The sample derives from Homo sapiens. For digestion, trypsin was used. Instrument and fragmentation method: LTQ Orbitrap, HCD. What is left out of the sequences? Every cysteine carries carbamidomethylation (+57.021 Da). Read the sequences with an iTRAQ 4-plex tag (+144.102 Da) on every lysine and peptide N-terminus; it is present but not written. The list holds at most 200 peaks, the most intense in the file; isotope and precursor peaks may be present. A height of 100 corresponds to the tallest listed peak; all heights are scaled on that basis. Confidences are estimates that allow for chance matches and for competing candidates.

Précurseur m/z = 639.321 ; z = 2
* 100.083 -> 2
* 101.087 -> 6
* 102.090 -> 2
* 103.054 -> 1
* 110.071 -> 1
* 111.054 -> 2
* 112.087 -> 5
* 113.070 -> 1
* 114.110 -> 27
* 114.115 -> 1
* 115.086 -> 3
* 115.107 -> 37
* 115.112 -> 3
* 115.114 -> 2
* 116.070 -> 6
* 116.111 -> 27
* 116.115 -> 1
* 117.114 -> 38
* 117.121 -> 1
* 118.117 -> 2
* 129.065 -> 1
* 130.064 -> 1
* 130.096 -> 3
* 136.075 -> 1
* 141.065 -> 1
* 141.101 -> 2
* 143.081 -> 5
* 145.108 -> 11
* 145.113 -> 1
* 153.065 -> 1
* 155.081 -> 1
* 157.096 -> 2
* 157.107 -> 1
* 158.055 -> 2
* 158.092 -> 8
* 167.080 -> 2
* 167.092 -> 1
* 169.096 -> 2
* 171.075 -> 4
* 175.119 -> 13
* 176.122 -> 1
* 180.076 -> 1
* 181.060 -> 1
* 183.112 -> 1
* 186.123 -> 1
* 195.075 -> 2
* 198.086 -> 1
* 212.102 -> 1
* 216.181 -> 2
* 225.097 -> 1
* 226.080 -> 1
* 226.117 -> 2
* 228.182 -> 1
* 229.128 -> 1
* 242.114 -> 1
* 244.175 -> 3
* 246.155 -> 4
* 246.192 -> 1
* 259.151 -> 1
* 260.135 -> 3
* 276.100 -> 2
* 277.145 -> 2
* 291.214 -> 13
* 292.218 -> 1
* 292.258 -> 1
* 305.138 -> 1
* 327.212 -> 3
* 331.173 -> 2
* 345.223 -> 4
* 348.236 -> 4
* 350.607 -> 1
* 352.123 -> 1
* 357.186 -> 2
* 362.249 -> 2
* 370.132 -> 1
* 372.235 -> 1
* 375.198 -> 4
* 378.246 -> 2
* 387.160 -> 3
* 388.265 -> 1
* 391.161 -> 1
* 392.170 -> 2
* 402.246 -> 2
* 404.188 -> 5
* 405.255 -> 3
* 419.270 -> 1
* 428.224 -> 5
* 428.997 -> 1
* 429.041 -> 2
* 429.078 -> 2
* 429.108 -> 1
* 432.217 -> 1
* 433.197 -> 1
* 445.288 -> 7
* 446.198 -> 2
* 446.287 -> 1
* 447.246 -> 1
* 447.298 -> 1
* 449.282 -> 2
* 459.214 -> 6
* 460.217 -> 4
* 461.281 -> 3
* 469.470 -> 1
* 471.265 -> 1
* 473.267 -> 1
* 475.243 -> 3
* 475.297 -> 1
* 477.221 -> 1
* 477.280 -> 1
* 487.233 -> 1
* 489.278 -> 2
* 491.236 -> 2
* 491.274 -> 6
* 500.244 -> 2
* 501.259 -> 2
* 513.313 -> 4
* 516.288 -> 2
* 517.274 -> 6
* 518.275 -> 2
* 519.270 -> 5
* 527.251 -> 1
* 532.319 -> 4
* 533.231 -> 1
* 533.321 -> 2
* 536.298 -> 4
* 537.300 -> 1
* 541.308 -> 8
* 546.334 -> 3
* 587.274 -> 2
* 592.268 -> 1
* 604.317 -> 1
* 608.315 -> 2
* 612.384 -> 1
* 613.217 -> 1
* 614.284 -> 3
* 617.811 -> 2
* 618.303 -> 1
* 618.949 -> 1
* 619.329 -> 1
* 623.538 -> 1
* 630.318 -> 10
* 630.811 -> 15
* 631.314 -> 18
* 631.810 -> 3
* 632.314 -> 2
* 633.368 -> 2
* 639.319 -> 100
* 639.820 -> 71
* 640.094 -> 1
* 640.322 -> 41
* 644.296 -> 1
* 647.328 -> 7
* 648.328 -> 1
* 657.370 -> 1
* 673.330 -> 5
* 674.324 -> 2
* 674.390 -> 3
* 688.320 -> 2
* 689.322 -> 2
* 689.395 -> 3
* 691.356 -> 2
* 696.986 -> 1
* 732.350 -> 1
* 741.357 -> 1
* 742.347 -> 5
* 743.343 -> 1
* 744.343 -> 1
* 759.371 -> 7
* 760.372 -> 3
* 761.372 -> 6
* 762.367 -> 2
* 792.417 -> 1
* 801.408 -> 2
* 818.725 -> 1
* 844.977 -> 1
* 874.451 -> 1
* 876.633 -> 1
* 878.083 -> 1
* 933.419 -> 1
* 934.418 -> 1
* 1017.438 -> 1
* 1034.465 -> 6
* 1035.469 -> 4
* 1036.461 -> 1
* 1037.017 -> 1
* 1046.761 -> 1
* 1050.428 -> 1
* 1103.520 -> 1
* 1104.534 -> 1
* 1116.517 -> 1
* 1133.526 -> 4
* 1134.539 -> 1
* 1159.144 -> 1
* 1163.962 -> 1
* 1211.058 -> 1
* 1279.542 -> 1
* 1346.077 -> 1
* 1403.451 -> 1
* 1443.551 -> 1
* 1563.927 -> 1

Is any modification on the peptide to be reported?
No modification to report.

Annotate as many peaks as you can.
y1 +R = 175.119, y2 +A = 246.155, y3 +E = 375.198, y5 +PD = 587.274, y6 +T = 688.320, y7 +I = 801.408, b1 +C = 305.138, b3 +AT = 477.221, b5 +IT = 691.356, b9 = 1103.520, y1-H2O = 157.107, y1-NH3 = 158.092, y2-NH3 = 229.128, y3-H2O = 357.186, b3-H2O = 459.214, a1 = 277.145, p-H2O^2 = 630.318, p-NH3^2 = 630.811, p^2 = 639.319, immonium R-NH3 = 112.087, whole tag = 145.108, reporter ion = 114.110, reporter ion = 114.115, reporter ion = 115.107, reporter ion = 115.112, reporter ion = 115.114, reporter ion = 116.111, reporter ion = 116.115, reporter ion = 117.114, reporter ion = 117.121, reporter ion isotope = 118.117, y1 isotope = 176.122, p-NH3^2 isotope = 631.314, p-NH3^2 2nd isotope = 631.810, p-NH3^2 3rd isotope = 632.314, p^2 isotope = 639.820, p^2 2nd isotope = 640.322

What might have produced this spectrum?
CATITPDEAR (prob. 90%)